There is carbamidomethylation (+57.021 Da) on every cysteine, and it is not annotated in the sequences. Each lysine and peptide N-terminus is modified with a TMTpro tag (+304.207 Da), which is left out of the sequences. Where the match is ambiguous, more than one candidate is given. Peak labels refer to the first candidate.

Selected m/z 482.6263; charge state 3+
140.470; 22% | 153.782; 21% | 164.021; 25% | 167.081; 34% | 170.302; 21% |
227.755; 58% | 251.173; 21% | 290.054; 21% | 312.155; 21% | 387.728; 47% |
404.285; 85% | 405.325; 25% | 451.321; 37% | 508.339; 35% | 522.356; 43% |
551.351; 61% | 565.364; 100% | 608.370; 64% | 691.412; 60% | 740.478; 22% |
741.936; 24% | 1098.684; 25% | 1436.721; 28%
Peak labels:
451.32  y1
508.34  y2
565.36  y3
404.29  b1
551.35  b2
608.37  b3
691.41  b4-H2O
Hits:
1. VFGTTAGGK (0.99)
Modifications: only the fixed ones
Molecular formula: C53[13C]14H110N12[15N]4O18
Precursor mass error: +2.5 ppm
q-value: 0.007
Source protein: Hamartin (TSC1, Q92574)
Species: Homo sapiens
Order not fixed by the main ion series: T4-A6

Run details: Sampled organism(s): Homo sapiens. Conditions of this sample: material: cells. Digestion of the proteins employed trypsin. MS2 fragmentation method: HCD.